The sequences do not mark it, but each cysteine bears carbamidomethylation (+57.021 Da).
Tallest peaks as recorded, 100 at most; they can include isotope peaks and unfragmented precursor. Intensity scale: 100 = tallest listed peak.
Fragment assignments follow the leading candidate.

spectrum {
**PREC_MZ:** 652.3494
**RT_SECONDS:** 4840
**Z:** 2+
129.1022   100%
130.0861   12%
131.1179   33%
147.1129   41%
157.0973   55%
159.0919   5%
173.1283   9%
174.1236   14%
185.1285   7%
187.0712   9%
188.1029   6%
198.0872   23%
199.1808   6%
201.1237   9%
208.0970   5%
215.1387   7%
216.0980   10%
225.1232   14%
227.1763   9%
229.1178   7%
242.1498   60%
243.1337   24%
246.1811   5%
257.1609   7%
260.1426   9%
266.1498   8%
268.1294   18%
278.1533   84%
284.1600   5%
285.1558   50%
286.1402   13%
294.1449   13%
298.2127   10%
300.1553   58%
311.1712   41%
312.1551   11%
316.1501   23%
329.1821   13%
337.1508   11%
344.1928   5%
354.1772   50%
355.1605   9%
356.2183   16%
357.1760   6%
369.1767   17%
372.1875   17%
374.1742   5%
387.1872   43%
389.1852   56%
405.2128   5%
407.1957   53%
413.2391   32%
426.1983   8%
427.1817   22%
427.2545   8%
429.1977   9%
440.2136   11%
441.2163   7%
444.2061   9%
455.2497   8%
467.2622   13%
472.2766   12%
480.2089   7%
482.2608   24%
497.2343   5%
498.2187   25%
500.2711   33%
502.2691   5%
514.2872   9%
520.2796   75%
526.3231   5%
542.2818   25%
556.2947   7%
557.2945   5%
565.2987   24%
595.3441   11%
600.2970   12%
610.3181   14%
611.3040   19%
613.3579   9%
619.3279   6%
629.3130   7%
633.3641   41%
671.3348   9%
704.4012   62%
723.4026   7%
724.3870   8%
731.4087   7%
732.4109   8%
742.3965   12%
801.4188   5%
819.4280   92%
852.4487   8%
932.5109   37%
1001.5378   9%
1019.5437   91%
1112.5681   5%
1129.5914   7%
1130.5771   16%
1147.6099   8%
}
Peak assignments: 147.11 -> y1 +K | 278.15 -> y2 +M | 407.20 -> y3 +E | 520.28 -> y4 +L | 633.36 -> y5 +L | 704.40 -> y6 +A | 819.43 -> y7 +D | 932.51 -> y8 +L | 1019.54 -> y9 +S | 1147.61 -> y10 +Q | 157.10 -> b1 +(carb)-L | 285.16 -> b2 +Q | 372.19 -> b3 +S | 600.30 -> b5 +LD | 671.33 -> b6 +A | 130.09 -> y1-17 | 260.14 -> y2-18 | 389.19 -> y3-18 | 502.27 -> y4-18 | 801.42 -> y7-18 | 1001.54 -> y9-18 | 1129.59 -> y10-18 | 1130.58 -> y10-17 | 565.30 -> y10-18^2 | 268.13 -> b2-17 | 354.18 -> b3-18 | 355.16 -> b3-17 | 467.26 -> b4-18 | 129.10 -> a1 | 257.16 -> a2 | 344.19 -> a3 | 173.13 -> SL-28 internal | 185.13 -> AL internal | 187.07 -> DA internal | 188.10 -> QS-28 internal | 198.09 -> QS-18 internal | 199.18 -> LL-28 internal | 201.12 -> SL internal | 215.14 -> LE-28 internal | 216.10 -> QS internal | 225.12 -> LE-18 internal | 227.18 -> LL internal | 229.12 -> LD internal | 243.13 -> LE internal | 298.21 -> ALL internal | 300.16 -> LDA internal | 311.17 -> QSL-18 internal | 316.15 -> SLD internal | 329.18 -> QSL internal | 356.22 -> LLE internal | 374.17 -> LEM internal | 387.19 -> SLDA internal | 413.24 -> LDAL internal | 427.25 -> ALLE internal | 444.21 -> QSLD internal
Sequence: (carb)-LQSLDALLEMK (confidence 99%)
Calculated monoisotopic mass: 1302.6853 Da
Precursor mass error: -0.8 ppm
Matched intensity: 73%
Cleavages seen: 10 of 10
Species: Homo sapiens
Precursor neutral mass: 1302.684 Da
Residues the ladder does not order: none

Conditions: The sample analysed here came from Homo sapiens. Sample conditions: clinical group: histologically normal; time: adult; material: CD4+ T cells; extract: basic reversed-phase peptide fractionation; method: basic reversed-phase fractionation, LTQ Orbitrap Elite; fraction: 14. The proteins underwent trypsin digestion. Fragmentation | HCD.